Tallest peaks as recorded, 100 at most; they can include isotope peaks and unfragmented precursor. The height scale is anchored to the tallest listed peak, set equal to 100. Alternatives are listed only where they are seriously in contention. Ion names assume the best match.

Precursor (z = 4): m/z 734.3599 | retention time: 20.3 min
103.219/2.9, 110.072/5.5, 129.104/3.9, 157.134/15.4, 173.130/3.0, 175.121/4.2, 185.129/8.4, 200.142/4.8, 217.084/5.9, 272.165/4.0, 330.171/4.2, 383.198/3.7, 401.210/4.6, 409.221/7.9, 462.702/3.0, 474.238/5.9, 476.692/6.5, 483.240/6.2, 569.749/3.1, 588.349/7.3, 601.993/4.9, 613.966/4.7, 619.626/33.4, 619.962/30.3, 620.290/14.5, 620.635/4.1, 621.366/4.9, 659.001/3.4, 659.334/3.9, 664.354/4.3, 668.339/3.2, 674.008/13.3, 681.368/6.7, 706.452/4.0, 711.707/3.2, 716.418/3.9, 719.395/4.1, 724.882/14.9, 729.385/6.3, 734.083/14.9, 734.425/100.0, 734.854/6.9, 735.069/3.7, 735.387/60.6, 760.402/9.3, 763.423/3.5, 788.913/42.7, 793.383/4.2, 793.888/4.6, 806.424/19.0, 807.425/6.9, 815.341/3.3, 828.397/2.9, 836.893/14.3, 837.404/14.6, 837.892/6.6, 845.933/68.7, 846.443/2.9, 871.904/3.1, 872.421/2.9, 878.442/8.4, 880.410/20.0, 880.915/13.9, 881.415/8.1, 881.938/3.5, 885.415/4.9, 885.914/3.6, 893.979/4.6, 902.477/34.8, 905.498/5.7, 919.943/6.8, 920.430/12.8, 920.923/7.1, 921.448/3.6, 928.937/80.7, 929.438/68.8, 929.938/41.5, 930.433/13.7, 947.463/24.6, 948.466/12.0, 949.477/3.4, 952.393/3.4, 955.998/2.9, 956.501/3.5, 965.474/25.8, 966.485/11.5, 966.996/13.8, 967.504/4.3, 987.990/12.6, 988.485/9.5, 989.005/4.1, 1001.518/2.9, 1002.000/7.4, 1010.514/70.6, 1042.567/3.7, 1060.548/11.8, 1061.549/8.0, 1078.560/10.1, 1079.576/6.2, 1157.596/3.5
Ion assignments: immonium H 110.072 | internal LA-CO 157.134 | a2 173.130 | y1 175.121 | internal LA 185.129 | b3 272.165 | b4 409.221 | b10-H2O^2+ 474.238 | b10^2+ 483.240 | y6 588.349 | y18^3+ 619.626 | y18^3+ isotope 619.962 | y18^3+ 2nd isotope 620.290 | b7 664.354 | y7 719.395 | b8 763.423 | y15^2+ 793.383 | y15^2+ isotope 793.888 | y8 806.424 | y8 isotope 807.425 | y16-NH3^2+ 828.397 | y16^2+ 836.893 | y17-NH3^2+ 871.904 | b9 878.442 | y17^2+ 880.410 | y17^2+ isotope 880.915 | y17^2+ 2nd isotope 881.415 | y9 905.498 | y18-H2O^2+ 919.943 | y18-NH3^2+ 920.430 | y18^2+ 928.937 | y18^2+ isotope 929.438 | y18^2+ 2nd isotope 929.938 | y18^2+ 3rd isotope 930.433 | b10-H2O 947.463 | b10-H2O isotope 948.466 | b10-H2O 2nd isotope 949.477 | b10 965.474 | b10 isotope 966.485 | y10 1042.567 | b11-H2O 1060.548 | b11-H2O isotope 1061.549 | b11 1078.560 | y11 1157.596
Interpretation: SLAHPASVDSIPSSGNQEDHVSMGTIAAR (0.99)
Modified residues: none
Calculated monoisotopic mass: 2933.3937 Da
Precursor error: +5.7 ppm
Explained intensity: 48%
From protein: Histidine ammonia-lyase (hutH, A0A8S0WEK6)
Position in protein: 402-430
Protein's organism: Acididesulfobacillus acetoxydans
Observed mass: 2933.410 Da

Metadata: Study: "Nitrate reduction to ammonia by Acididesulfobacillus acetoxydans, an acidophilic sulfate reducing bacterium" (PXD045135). Sample source (organism): Acididesulfobacillus acetoxydans. Conditions of this sample: strain: DSM 29876; material: cells; medium: anoxic basal medium with glycerol and yeast extract; time: mid-exponential phase; treatment: nitrate as electron acceptor (20 mM nitrate). The protease here was trypsin. The spectra come from Orbitrap Exploris 480, and fragmentation was by HCD.